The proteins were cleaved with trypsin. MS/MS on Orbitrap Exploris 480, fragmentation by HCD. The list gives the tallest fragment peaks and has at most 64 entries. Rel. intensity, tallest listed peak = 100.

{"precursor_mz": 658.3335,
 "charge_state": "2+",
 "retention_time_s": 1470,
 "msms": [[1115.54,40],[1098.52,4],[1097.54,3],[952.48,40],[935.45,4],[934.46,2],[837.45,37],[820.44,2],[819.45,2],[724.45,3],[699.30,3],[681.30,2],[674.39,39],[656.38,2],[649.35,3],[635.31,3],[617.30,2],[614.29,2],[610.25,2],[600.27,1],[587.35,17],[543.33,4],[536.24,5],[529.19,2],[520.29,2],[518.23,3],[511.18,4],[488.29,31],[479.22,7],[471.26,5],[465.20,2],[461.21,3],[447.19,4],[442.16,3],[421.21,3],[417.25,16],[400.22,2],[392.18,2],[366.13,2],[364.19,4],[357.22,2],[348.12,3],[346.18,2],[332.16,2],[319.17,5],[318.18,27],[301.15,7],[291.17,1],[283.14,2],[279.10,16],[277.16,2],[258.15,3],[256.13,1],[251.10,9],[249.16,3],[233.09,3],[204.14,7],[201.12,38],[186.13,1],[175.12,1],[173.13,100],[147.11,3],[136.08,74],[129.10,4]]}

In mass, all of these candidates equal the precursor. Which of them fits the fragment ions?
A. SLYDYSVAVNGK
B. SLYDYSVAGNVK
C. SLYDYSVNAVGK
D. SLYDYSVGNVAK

Answer A: SLYDYSVAVNGK.

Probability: 99%
Peak identities:
129.10: y1-H2O
136.08: Y immonium
147.11: y1
173.13: a2
186.13: y2-H2O
201.12: b2
204.14: y2
233.09: internal YS-H2O
249.16: internal LY-CO
251.10: internal YS
258.15: internal SVA
277.16: internal LY
279.10: internal YD
301.15: y3-NH3
318.18: y3
346.18: b3-H2O
348.12: internal DYS-H2O
357.22: internal SVAV
364.19: b3
366.13: internal DYS
392.18: internal LYD
400.22: y4-NH3
417.25: y4
421.21: internal YSVA
442.16: internal YDY
461.21: b4-H2O
465.20: internal DYSV
471.26: y5-NH3
479.22: b4
488.29: y5
529.19: internal YDYS
587.35: y6
656.38: y7-H2O
674.39: y7
837.45: y8
934.46: y9-H2O
935.45: y9-NH3
952.48: y9
1097.54: y10-H2O
1098.52: y10-NH3
1115.54: y10